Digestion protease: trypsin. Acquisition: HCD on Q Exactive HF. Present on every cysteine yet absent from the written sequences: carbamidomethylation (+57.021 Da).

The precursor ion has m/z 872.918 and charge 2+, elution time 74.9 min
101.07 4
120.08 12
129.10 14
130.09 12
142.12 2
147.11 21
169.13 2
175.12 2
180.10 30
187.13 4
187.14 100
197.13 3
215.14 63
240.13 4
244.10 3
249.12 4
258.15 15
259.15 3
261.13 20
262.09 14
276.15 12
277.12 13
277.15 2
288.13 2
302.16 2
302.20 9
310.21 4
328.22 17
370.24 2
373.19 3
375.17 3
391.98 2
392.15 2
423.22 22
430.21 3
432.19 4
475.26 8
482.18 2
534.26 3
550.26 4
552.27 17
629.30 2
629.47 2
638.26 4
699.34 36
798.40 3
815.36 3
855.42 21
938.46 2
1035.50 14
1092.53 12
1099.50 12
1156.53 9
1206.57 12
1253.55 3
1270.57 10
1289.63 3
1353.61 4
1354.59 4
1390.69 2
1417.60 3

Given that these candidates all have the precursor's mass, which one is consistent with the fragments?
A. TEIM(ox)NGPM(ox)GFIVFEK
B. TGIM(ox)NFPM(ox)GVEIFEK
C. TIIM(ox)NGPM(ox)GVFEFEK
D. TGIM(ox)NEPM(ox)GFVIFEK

TIIM(ox)NGPM(ox)GVFEFEK (C). Matched b and y fragment ions: 3 for A, 3 for B, 15 for C and 3 for D.

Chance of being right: 99%
Annotated peaks: 120.08 -> imm. F | 129.10 -> y(1)-18 | 130.09 -> y(1)-17 | 147.11 -> y(1) | 187.14 -> a(2) | 197.13 -> b(2)-18 | 215.14 -> b(2) | 249.12 -> int(FE-28) | 258.15 -> y(2)-18 | 261.13 -> int(IM(ox)) | 262.09 -> int(M(ox)N) | 276.15 -> y(2) | 277.12 -> int(FE) | 310.21 -> b(3)-18 | 328.22 -> b(3) | 375.17 -> int(IM(ox)N) | 423.22 -> y(3) | 432.19 -> int(IM(ox)NG) | 475.26 -> b(4) | 534.26 -> y(4)-18 | 550.26 -> y(9)^2 | 552.27 -> y(4) | 629.30 -> b(6)-17 | 699.34 -> y(5) | 798.40 -> y(6) | 855.42 -> y(7) | 938.46 -> y(8)-64 | 1099.50 -> y(9) | 1156.53 -> y(10) | 1206.57 -> y(11)-64 | 1253.55 -> y(11)-17 | 1270.57 -> y(11) | 1353.61 -> y(12)-64 | 1417.60 -> y(12)